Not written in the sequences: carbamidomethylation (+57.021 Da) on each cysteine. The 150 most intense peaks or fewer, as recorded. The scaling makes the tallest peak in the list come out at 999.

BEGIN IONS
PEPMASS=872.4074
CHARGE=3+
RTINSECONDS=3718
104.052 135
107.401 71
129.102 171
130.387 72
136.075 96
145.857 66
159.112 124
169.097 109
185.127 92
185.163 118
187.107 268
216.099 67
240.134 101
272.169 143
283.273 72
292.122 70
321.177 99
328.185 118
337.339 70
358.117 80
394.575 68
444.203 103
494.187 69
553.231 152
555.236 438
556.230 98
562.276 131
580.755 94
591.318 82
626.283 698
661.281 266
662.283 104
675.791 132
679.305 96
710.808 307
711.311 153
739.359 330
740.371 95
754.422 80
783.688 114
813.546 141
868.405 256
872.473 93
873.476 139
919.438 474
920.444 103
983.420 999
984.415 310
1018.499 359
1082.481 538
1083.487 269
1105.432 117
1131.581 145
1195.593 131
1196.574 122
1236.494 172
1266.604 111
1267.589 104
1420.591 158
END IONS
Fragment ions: 321.177 (y3), 555.236 (y5), 626.283 (y6), 739.359 (y7), 868.405 (y8), 983.420 (y9), 1082.481 (y10), 1195.593 (y11), 1266.604 (y12), 187.107 (b2), 444.203 (b5), 553.231 (b11++), 1236.494 (b12), 1420.591 (b14), 710.808 (b14++), 129.102 (y1-H2O), 562.276 (y6-CH4SO), 1018.499 (y10-CH4SO), 1131.581 (y11-CH4SO), 169.097 (b2-H2O), 240.134 (b3-H2O), 159.112 (a2), 185.127 (int. LA), 328.185 (int. LVD), 104.052 (Imm-M), 711.311 (b14++ 13C), 984.415 (y9 13C), 1083.487 (y10 13C)
Top candidate: VSAGEDDTSKDMLALVDELASM[Oxidation]SSK
Match confidence: confident, 99%
Modified residues: oxidation on M22 | Mass error: +0.5 ppm | Bond coverage: 13 of 24 | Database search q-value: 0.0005 | Protein's organism: Bacillus subtilis | Neutral mass: 2614.200 Da | Stretches of unproven order: V1-S2, A3-E5, D6-D11, S21-M22, S23-K25

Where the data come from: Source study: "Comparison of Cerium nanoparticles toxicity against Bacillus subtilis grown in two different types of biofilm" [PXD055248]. Organism of origin: Bacillus subtilis. Enzyme: trypsin. The instrument used was Q Exactive.